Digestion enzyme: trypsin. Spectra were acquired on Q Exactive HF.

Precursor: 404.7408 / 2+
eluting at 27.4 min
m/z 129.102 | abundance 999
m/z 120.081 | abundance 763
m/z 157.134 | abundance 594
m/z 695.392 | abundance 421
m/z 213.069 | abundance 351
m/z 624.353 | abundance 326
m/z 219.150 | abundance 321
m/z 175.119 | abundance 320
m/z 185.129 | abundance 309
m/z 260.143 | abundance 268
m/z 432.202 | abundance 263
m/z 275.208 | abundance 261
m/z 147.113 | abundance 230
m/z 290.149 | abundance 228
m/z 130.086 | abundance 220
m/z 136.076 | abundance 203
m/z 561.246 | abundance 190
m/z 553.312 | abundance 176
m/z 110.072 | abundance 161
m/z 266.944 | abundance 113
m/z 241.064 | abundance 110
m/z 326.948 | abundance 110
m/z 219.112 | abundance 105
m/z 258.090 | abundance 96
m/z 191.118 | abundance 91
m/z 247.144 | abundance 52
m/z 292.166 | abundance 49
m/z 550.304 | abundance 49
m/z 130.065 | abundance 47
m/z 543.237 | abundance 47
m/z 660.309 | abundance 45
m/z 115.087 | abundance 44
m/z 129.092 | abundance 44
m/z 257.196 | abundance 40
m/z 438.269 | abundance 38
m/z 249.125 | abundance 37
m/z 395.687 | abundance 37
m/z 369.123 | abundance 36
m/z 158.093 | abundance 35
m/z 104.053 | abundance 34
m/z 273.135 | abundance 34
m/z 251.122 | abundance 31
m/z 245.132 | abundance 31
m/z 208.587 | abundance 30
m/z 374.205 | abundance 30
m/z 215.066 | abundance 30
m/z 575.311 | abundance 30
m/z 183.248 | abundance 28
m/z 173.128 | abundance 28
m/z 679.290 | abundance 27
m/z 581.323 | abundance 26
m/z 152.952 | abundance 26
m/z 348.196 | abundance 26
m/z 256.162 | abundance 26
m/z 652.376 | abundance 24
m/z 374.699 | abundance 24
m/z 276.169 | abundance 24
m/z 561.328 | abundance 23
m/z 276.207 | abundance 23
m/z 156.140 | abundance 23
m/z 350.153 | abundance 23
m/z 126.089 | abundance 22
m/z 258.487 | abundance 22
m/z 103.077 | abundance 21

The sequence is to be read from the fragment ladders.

The precursor ion at m/z 404.7408 carries charge 2+, so its neutral mass is 807.467 Da.

The y-ion series, read from the C-terminus, with a start of 19.018 (water plus a proton):
y1 147.113: +128.095 = K
y2 275.208: +128.095 = K
y4 553.312: +278.104 = a gap consistent with D + Y, or F + M
y5 624.353: +71.041 = A
y6 695.392: +71.039 = A
Subtracting the last y ion from MH+: 113.08 = L/I

b series (read from the N-terminus; start 1.007, a proton):
b2 185.129: +184.122 = a gap consistent with A + L/I
b3 256.162: +71.033 = A

These singly charged ions give only part of the sequence: LAA[278.104 Da]KK. L = Leu or Ile.

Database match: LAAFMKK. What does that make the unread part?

FM accounts for the 278.104 gap (calc. 278.109).
Whole peptide: calculated 807.468 Da, measured 807.467.

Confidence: 90%
Annotation: y1 = 147.113 | y2 = 275.208 | y4 = 553.312 | y5 = 624.353 | y6 = 695.392 | y6++ = 348.196 | b2 = 185.129 | b3 = 256.162 | y1-H2O = 129.102 | y1-NH3 = 130.086 | y2-H2O = 257.196 | a2 = 157.134 | internal AAF = 290.149 | internal AFM = 350.153 | Imm-M = 104.053 | Imm-F = 120.081